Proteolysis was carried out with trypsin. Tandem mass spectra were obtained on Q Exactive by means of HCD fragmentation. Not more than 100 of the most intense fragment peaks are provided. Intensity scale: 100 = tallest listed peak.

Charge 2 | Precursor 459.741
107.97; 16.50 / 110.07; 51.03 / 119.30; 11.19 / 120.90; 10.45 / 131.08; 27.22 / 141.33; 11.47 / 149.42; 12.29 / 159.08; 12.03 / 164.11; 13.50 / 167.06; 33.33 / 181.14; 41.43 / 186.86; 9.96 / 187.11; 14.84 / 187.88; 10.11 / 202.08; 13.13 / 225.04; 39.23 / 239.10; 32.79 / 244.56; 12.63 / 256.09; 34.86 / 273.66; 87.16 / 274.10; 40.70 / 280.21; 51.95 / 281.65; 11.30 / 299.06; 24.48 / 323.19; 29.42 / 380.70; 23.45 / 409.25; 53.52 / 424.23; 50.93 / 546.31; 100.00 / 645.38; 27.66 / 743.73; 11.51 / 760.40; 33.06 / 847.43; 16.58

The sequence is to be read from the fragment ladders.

Precursor m/z 459.741, charge 2+, neutral mass 917.467 Da.

The y ladder begins at 19.018 (water plus a proton) and is read from the C-terminus:
y1 181.14: +162.12 = R(+6.02)
y2 280.21: +99.07 = V
y3 409.25: +129.04 = E
y4 546.31: +137.06 = H
y5 645.38: +99.07 = V
y6 760.40: +115.02 = D
y7 847.43: +87.03 = S
What remains between the final y ion and the whole peptide (MH+)? 71.04 = A

b series from the N-terminal end, starting value H+ (1.007):
b2 159.08: +158.07 = perhaps A + S, or G + T (order unknown)
b3 274.10: +115.02 = D

It matches ASDVHEVR[+6.0201], which is 917.466 Da by calculation.

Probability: 99%
Assigned peaks: 110.07 -> imm H, 131.08 -> a2+, 159.08 -> b2+, 164.11 -> y1-NH3+, 181.14 -> y1+, 256.09 -> b3-H2O+, 273.66 -> y4++, 274.10 -> b3+, 280.21 -> y2+, 323.19 -> y5++, 380.70 -> y6++, 409.25 -> y3+, 424.23 -> y7++, 546.31 -> y4+, 645.38 -> y5+, 760.40 -> y6+, 847.43 -> y7+